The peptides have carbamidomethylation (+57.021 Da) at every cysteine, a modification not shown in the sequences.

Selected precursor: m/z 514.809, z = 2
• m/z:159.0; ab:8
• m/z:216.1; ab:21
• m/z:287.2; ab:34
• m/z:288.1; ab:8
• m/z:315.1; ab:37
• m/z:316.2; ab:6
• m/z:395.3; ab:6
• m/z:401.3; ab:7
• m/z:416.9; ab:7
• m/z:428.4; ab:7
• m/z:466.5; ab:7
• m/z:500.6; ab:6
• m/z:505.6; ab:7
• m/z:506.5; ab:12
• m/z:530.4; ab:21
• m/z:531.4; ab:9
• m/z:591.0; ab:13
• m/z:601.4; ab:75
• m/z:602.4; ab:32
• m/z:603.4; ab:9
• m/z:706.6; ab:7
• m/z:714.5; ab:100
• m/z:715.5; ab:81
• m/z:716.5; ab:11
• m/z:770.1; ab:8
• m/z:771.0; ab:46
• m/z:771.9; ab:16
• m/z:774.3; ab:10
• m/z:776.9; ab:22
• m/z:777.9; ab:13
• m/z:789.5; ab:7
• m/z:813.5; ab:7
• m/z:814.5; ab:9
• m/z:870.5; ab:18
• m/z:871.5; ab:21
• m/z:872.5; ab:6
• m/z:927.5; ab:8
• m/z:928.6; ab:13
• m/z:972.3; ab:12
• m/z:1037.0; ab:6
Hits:
1) TGGVIAEILR [0.99]
Modified residues: none | Molecular formula: C45H81N13O14 | Share of listed intensity explained: 51% | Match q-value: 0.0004 | Organism: Homo sapiens | Cleavage: one end was not made by the enzyme | Order taken from the database: I8-R10
Peak annotations: 159.0 = b2 | 216.1 = b3 | 287.2 = a4 | 315.1 = b4 | 401.3 = y3 | 428.4 = b5 | 530.4 = y4 | 531.4 = y4 M+1 | 601.4 = y5 | 602.4 = y5 M+1 | 714.5 = y6 | 813.5 = y7 | 870.5 = y8 | 927.5 = y9

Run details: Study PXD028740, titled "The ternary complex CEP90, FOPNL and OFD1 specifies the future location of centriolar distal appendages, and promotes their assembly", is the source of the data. The analysed material came from Homo sapiens. The sample: strain: HEK293 Flp-In T-REx; material: centrosome-nucleus complexes; extract: streptavidin pull-down (BioID). Enzymatic digestion was performed using trypsin. Measured on Orbitrap Fusion (CID). Fragments were measured at unit resolution, so match them within 0.5 m/z.